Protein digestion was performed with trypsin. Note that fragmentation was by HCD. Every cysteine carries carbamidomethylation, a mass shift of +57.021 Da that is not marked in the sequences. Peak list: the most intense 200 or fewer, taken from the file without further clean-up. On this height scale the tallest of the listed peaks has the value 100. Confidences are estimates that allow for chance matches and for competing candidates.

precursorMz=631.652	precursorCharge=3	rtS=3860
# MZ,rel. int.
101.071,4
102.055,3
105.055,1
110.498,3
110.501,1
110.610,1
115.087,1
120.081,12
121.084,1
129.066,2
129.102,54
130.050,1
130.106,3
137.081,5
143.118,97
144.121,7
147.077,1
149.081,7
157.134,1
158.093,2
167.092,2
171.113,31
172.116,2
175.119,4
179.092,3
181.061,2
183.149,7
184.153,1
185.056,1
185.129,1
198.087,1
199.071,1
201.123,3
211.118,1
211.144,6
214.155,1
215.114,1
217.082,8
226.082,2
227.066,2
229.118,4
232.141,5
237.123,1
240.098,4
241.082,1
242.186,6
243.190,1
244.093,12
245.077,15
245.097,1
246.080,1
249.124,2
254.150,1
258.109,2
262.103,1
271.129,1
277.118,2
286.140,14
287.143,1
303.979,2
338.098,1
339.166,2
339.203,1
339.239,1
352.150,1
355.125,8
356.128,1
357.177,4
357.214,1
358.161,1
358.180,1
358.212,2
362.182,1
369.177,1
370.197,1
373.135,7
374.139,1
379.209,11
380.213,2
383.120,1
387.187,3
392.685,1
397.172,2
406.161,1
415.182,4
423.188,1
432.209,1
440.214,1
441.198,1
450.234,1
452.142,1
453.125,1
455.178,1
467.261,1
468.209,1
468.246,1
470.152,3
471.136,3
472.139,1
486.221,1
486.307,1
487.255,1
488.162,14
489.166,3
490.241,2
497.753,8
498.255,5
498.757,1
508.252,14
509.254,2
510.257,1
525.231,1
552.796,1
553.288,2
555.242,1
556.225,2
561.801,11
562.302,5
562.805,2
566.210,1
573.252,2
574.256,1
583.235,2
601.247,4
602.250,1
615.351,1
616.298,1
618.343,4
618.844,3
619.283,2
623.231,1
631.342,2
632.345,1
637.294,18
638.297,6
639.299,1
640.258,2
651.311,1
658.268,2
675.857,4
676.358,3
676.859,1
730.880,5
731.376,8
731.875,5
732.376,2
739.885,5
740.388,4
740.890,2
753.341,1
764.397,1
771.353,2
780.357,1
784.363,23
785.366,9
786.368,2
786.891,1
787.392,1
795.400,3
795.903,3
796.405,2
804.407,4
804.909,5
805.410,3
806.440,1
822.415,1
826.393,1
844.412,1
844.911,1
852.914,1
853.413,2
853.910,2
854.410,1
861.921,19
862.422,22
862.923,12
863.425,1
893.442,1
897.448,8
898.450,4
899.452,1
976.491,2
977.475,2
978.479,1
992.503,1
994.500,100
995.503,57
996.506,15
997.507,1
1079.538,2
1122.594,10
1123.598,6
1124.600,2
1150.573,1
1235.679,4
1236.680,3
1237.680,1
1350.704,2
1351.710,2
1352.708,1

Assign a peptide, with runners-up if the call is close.
GLDEQDLKPLFEEFGR - very high, 99%

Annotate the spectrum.
immonium Q	101.071
immonium E	102.055
immonium F	120.081
immonium F 13C	121.084
a2	143.118
a2 13C	144.121
y1-17	158.093
b2	171.113
b2 13C	172.116
y1	175.119
int PL-28	183.149
int PL-28 13C	184.153
int LD-28	201.123
int PL	211.144
y2-17	215.114
int DE-28	217.082
int DE-18	227.066
int LD	229.118
y2	232.141
int EQ-18	240.098
int LK	242.186
int LK 13C	243.190
int QD	244.093
int DE	245.077
int QD 13C	245.097
int DE 13C	246.080
int FE-28	249.124
int EQ	258.109
int FE	277.118
b3	286.140
b3 13C	287.143
int LKP	339.239
int DEQ-18	355.125
int DEQ-18 13C	356.128
int QDL	357.177
int DLK	357.214
int LDE	358.161
int QDL 13C	358.180
int PLF	358.212
y3-17	362.182
int DEQ	373.135
int DEQ 13C	374.139
y3	379.209
y3 13C	380.213
a4	387.187
y6(2+)	392.685
b4-18	397.172
int FEE	406.161
b4	415.182
int LDEQ	486.221
int KPLF	486.307
int PLFE	487.255
int DEQD	488.162
int DEQD 13C	489.166
y4-18	490.241
y8(2+)	497.753
y8(2+) 13C	498.255
y8(2+) 13C2	498.757
y4	508.252
y4 13C	509.254
y4 13C2	510.257
b5-18	525.231
y9-18(2+)	552.796
y9-17(2+)	553.288
y9(2+)	561.801
y9(2+) 13C	562.302
y9(2+) 13C2	562.805
int PLFEE	616.298
y10(2+)	618.343
y10(2+) 13C	618.844
y5-18	619.283
y5	637.294
y5 13C	638.297
y5 13C2	639.299
b6-18	640.258
b6	658.268
y11(2+)	675.857
y11(2+) 13C	676.358
y11(2+) 13C2	676.859
y12-18(2+)	730.880
y12-17(2+)	731.376
y12-17(2+) 13C	731.875
y12-17(2+) 13C2	732.376
y12(2+)	739.885
y12(2+) 13C	740.388
y12(2+) 13C2	740.890
b7-18	753.341
b7	771.353
y6	784.363
y6 13C	785.366
y6 13C2	786.368
y13-18(2+)	795.400
y13-18(2+) 13C	795.903
y13-18(2+) 13C2	796.405
y13(2+)	804.407
y13(2+) 13C	804.909
y13(2+) 13C2	805.410
y14-18(2+)	852.914
y14-17(2+)	853.413
y14-17(2+) 13C	853.910
y14-17(2+) 13C2	854.410
y14(2+)	861.921
y14(2+) 13C	862.422
y14(2+) 13C2	862.923
y14(2+) 13C3	863.425
y7	897.448
y7 13C	898.450
y7 13C2	899.452
y8-18	976.491
y8-17	977.475
y8-17 13C	978.479
y8	994.500
y8 13C	995.503
y8 13C2	996.506
y8 13C3	997.507
y9	1122.594
y9 13C	1123.598
y9 13C2	1124.600
y10	1235.679
y10 13C	1236.680
y10 13C2	1237.680
y11	1350.704
y11 13C	1351.710
y11 13C2	1352.708